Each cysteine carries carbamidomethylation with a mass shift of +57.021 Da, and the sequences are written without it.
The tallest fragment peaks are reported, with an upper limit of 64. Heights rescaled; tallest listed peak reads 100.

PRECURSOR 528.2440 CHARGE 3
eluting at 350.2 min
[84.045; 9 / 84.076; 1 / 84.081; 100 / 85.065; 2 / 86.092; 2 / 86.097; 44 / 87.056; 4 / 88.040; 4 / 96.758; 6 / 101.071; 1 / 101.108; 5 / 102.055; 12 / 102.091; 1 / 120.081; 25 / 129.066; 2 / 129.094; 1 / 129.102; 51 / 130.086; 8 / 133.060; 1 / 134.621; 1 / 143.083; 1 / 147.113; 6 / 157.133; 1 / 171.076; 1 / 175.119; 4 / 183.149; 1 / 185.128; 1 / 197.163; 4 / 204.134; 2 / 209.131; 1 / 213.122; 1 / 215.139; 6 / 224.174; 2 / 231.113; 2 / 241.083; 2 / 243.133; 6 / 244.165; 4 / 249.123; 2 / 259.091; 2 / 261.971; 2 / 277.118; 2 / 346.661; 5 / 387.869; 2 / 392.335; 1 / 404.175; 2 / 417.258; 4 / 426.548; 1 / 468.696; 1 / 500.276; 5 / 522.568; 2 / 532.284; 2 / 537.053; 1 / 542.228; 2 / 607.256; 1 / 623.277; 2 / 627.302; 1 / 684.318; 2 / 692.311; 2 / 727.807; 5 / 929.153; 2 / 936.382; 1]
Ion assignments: y1 (147.11); y3 (417.26); y3 2+ (209.13); y4 (532.28); y5 (692.31); y5 2+ (346.66); y6 2+ (404.18); y7 (936.38); y7 2+ (468.70); y8 2+ (542.23); y11 2+ (727.81); b4 (500.28); y1-H2O (129.10); y1-NH3 (130.09); b2-H2O (224.17); a1 (101.11); prec-NH3 3+ (522.57); imm E-H2O (84.05); imm K-NH3 (84.08); imm L/I (86.10); imm N (87.06); imm D (88.04); imm E (102.06); imm F (120.08)
Proposed sequence: KLEEFEDCDRNK
Confidence: near certain, 99%
Error: +0.5 ppm | Share of listed intensity explained: 80% | Cleavages seen: 8 of 11 | Measured neutral mass: 1581.710 Da | Order taken from the database: L2-E4, R10-N11

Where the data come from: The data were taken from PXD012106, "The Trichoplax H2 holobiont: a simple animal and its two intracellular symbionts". Sampled organism(s): Trichoplax sp. H2. enzyme=trypsin. For these measurements the instrument was Q Exactive and fragmentation was done by HCD.